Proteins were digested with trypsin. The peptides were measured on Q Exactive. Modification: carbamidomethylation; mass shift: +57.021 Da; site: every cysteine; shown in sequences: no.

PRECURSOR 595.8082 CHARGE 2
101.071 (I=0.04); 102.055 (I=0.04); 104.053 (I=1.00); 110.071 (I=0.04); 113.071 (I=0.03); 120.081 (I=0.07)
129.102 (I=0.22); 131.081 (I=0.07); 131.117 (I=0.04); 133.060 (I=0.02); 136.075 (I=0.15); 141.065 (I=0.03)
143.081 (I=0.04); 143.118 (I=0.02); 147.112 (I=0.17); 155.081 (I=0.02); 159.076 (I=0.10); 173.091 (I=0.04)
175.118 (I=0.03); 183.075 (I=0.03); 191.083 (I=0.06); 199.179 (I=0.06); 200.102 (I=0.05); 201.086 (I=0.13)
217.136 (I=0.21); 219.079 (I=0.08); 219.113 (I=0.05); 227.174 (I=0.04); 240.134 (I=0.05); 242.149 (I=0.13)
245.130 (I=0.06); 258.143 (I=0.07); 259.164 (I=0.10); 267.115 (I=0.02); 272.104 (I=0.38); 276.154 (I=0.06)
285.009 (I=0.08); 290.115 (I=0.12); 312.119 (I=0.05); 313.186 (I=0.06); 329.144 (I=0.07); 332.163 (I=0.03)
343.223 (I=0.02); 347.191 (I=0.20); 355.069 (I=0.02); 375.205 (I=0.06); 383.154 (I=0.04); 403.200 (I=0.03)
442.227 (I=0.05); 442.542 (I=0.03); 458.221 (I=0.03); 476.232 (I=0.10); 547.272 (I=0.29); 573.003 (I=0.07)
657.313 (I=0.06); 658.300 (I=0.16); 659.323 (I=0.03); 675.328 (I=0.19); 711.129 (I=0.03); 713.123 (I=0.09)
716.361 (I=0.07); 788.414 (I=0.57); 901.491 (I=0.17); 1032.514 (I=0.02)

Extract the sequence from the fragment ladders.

Given a precursor m/z of 595.8082 and a charge of 2+, the neutral mass equals 1189.602 Da.

y ladder as read from the C-terminus, with water plus a proton (19.018) as the base:
y1 147.112: +128.094 = K
y2 276.154: +129.042 = E
y3 347.191: +71.037 = A
y4 476.232: +129.041 = E
y5 547.272: +71.040 = A
y6 675.328: +128.056 = Q
y7 788.414: +113.086 = L/I
y8 901.491: +113.077 = L/I
How far from the last y ion to MH+? 289.12 = unidentified residues

Stepping through the b ions from the N-terminus, beginning from a proton (1.007):
b2 159.076: +158.069 = a gap that could be A + S, or G + T
b3 290.115: +131.039 = M
b4 403.200: +113.085 = L/I

From these steps alone: <158.069>MLLQAEAEK. L stands for leucine or isoleucine, which have the same mass.

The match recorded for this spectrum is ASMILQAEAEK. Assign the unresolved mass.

158.069: AS, 158.069 by calculation
Calculated mass 1189.601 Da; observed 1189.602 Da.

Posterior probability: 0.99
Peak identities:
- 101.071: imm Q
- 102.055: imm E
- 104.053: imm M
- 129.102: y1-H2O+
- 131.081: a2+
- 141.065: b2-H2O+
- 147.112: y1+
- 159.076: b2+
- 173.091: int AE-CO
- 183.075: int AE-H2O
- 191.083: int SM-CO
- 199.179: int IL-CO
- 200.102: int QA
- 201.086: int AE
- 217.136: int MI-CO
- 219.079: int SM
- 227.174: int IL
- 242.149: int LQ
- 245.130: int MI
- 258.143: y2-H2O+
- 272.104: b3-H2O+
- 276.154: y2+
- 290.115: b3+
- 313.186: int LQA
- 329.144: int QAE
- 332.163: int SMI
- 347.191: y3+
- 375.205: a4+
- 403.200: b4+
- 442.227: int LQAE
- 458.221: y4-H2O+
- 476.232: y4+
- 547.272: y5+
- 657.313: y6-H2O+
- 658.300: y6-NH3+
- 675.328: y6+
- 788.414: y7+
- 901.491: y8+